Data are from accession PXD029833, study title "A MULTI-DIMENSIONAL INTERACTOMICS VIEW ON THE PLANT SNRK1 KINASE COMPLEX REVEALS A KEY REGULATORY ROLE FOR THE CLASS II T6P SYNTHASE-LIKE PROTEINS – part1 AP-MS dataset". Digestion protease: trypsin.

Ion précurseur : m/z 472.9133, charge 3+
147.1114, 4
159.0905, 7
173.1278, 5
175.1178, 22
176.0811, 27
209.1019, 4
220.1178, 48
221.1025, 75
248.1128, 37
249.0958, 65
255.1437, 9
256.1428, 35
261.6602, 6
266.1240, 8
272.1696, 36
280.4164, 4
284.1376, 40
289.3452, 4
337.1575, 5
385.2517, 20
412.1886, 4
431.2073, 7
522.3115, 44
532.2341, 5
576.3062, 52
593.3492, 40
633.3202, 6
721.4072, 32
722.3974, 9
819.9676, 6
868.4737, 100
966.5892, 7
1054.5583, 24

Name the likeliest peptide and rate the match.
QHPWFQAHLPR 0.99

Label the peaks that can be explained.
159.0905 W immonium | 175.1178 y1 | 209.1019 int(AH) | 248.1128 b2-18 | 249.0958 b2-17 | 255.1437 y2-17 | 256.1428 int(PW-28) | 261.6602 y4^2+ | 266.1240 b2 | 272.1696 y2 | 284.1376 int(PW) | 337.1575 int(QAH) | 385.2517 y3 | 431.2073 int(PWF) | 522.3115 y4 | 576.3062 y9^2+ | 593.3492 y5 | 721.4072 y6 | 868.4737 y7 | 1054.5583 y8